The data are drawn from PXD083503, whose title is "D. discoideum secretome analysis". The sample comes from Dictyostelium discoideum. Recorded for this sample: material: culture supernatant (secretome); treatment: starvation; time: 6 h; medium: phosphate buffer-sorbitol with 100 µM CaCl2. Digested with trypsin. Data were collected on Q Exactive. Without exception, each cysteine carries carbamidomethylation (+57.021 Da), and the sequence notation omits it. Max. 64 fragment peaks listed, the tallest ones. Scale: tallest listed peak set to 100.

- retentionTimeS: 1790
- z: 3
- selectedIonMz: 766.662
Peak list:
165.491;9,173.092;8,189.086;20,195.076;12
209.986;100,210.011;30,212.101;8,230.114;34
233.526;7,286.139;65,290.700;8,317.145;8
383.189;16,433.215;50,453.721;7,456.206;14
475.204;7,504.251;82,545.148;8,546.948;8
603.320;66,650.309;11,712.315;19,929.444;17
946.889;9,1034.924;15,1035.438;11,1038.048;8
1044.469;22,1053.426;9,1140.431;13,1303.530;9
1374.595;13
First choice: TQSCGDKFNSEDYYVAGSNR
How sure: probable, 90%
Elemental formula: C95H140N28O37S
Calculated mass: 2296.9655 Da
Backbone bonds with an ion: 8 of 19
From protein: Putative lysozyme-like protein (alyL, Q54M35)
Order not fixed by the main ion series: T1-Q2, C4-F8, N9-E11, G17-R20
Annotation:
504.25 → y(5)
603.32 → y(6)
433.22 → y(4)
230.11 → b(2)
1044.47 → y(9)
929.44 → y(8)
1034.92 → y(18) 2+
1374.60 → y(12)
1053.43 → b(19)-H2O 2+
212.10 → b(2)-H2O
317.15 → b(3)